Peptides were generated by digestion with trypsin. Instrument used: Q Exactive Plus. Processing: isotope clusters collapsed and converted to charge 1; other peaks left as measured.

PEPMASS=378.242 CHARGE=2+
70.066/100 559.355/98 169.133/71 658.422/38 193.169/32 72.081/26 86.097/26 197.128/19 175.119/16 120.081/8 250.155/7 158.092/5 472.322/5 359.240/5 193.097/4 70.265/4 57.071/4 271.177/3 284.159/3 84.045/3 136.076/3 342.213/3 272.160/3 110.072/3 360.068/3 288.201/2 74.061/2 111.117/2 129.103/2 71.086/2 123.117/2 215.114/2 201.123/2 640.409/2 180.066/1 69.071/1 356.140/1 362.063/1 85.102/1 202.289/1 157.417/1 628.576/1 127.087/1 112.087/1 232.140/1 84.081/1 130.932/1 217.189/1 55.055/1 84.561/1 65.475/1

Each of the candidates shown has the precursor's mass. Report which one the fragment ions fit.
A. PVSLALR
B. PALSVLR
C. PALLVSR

A, sequence PVSLALR.

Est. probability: 0.99
Fragment ions:
- 70.066: imm(P)
- 72.081: imm(V)
- 86.097: imm(L/I)
- 112.087: imm(R-NH3)
- 158.092: y1-NH3
- 169.133: a2
- 175.119: y1
- 197.128: b2
- 201.123: int(SL)
- 271.177: y2-NH3
- 272.160: int(SLA)
- 284.159: b3
- 288.201: y2
- 342.213: y3-NH3
- 359.240: y3
- 472.322: y4
- 559.355: y5
- 640.409: y6-H2O
- 658.422: y6